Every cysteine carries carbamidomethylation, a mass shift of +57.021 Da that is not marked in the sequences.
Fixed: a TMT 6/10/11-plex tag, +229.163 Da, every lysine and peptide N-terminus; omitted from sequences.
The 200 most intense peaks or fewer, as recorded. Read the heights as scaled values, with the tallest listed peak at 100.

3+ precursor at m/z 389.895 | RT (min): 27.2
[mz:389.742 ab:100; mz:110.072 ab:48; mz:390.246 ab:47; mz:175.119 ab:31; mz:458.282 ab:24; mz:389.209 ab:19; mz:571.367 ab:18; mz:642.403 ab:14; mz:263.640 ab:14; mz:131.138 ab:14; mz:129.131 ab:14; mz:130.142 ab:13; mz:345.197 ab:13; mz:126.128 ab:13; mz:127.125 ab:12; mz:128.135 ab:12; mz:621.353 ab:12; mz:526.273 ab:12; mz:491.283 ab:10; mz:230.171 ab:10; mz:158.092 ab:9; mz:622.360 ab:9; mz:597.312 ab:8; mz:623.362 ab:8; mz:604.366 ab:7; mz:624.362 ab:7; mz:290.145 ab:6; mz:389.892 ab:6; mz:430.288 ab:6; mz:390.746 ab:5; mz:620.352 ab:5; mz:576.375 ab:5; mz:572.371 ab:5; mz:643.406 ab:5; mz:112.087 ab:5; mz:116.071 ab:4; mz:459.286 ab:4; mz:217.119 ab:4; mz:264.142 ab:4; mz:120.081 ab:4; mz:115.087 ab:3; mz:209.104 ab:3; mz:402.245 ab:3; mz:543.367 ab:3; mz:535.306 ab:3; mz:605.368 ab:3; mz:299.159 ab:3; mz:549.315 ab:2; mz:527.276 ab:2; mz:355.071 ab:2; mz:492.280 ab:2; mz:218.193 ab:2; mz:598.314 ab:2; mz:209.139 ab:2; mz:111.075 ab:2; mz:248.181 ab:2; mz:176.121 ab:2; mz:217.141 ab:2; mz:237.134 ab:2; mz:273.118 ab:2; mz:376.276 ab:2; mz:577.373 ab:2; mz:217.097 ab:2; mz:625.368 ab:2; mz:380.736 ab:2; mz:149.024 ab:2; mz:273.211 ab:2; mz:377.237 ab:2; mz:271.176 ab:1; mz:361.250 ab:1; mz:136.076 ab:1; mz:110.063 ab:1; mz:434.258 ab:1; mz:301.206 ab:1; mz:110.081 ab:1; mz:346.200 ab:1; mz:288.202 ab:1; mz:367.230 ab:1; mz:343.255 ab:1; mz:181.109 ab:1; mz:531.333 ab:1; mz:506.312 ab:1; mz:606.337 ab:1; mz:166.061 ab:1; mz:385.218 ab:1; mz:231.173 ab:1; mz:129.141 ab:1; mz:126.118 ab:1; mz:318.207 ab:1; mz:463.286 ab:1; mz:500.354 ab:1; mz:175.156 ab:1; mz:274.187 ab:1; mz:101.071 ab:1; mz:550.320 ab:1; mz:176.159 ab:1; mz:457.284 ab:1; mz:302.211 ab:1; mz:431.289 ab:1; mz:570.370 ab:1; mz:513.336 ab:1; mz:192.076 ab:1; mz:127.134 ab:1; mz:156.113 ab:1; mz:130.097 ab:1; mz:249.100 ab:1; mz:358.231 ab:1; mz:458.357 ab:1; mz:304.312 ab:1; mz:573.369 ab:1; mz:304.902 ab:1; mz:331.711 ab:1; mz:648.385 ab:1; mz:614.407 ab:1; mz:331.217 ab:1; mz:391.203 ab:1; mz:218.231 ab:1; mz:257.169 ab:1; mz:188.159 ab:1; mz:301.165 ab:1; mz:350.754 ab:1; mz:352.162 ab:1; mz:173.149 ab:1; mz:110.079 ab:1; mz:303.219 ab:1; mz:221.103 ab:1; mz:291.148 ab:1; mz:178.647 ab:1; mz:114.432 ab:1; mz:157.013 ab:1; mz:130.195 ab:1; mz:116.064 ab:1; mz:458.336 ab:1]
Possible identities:
#1 DLLAHVDR	95%
Calculated monoisotopic mass: 1166.6611 Da; Bonds covered: 6 of 7; Source protein: Protein FAM151A (Fam151a, Q642A7); Residues: 581-588; Residues whose order the peaks leave open: H5-V6
What each peak is: 110.072 imm. H, 175.119 y1, 458.282 b2, 571.367 b3, 642.403 b4, 263.640 y4(2+), 131.138 reporter ion, 129.131 reporter ion, 130.142 reporter ion, 345.197 b1, 126.128 reporter ion, 127.125 reporter ion, 128.135 reporter ion, 526.273 y4, 230.171 cleaved tag, 158.092 y1-17, 597.312 y5, 290.145 y2, 389.892 precursor(3+), 430.288 a2, 572.371 b3 13C, 643.406 b4 13C, 112.087 imm. R-17, 459.286 b2 13C, 264.142 y4(2+) 13C, 209.104 internal AH, 543.367 a3, 299.159 y5(2+), 527.276 y4 13C, 598.314 y5 13C, 209.139 internal HV-28, 111.075 imm. H 13C, 176.121 y1 13C, 237.134 internal HV, 273.118 y2-17, 346.200 b1 13C, 181.109 internal AH-28, 231.173 cleaved tag 13C, 129.141 reporter ion, 126.118 reporter ion, 431.289 a2 13C, 127.134 reporter ion, 614.407 a4, 352.162 internal HVD, 291.148 y2 13C

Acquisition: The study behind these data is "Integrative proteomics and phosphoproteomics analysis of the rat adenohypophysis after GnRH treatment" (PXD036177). Species of origin: Rattus norvegicus. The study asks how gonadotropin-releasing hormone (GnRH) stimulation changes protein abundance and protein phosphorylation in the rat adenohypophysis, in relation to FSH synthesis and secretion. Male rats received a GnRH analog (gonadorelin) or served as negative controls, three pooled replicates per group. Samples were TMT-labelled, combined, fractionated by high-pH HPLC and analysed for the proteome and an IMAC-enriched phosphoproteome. Recorded for this sample: material: adenohypophysis; multiplexed conditions: negative control and GnRH (gonadorelin) treated. Cleaved with trypsin. Spectra were recorded on Q Exactive HF using HCD fragmentation.